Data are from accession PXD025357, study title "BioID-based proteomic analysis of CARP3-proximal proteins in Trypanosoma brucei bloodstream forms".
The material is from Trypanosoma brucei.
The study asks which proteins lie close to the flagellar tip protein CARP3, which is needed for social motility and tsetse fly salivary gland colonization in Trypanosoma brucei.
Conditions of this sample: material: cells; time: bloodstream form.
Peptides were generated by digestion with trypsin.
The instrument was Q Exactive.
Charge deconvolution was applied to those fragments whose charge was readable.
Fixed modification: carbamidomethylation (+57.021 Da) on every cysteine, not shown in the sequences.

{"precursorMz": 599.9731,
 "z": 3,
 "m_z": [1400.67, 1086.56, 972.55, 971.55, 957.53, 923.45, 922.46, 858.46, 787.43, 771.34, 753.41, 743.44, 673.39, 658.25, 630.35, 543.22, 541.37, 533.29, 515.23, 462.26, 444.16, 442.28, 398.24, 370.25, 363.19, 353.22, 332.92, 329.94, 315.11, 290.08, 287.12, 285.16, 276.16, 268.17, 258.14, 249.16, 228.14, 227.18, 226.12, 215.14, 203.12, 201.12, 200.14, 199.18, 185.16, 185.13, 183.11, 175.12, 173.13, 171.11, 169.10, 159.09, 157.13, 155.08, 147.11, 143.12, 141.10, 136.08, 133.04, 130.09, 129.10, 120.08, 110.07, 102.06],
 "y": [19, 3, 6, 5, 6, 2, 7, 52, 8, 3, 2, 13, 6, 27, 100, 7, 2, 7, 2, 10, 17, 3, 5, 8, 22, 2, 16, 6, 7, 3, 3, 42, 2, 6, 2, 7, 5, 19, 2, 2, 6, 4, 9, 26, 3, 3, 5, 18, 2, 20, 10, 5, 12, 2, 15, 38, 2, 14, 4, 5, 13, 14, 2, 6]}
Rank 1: GINLPGCEVDLPAVSEK
How sure: 99%
PTMs: only the fixed ones | Molecular formula: C77H128N20O27S | Share of listed intensity explained: 69% | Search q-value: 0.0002 | Precursor neutral mass: 1796.897 Da | Order taken from the database: G1-I2, P5-C7
Fragment ions:
147.11  y1
276.16  y2
363.19  y3
462.26  y4
533.29  y5
630.35  y6
743.44  y7
858.46  y8
957.53  y9
1086.56  y10
1400.67  y13
171.11  b2
285.16  b3
398.24  b4
129.10  y1-H2O
130.09  y1-NH3
258.14  y2-H2O
143.12  a2
370.25  a4
141.10  internal-PA-CO
155.08  internal-PG
169.10  internal-PA
200.14  internal-IN-CO
228.14  internal-IN
268.17  internal-LPG
290.08  internal-CE
315.11  internal-PGC
444.16  internal-PGCE
543.22  internal-PGCEV
658.25  internal-PGCEVD
102.06  immonium E
133.04  immonium C(cam)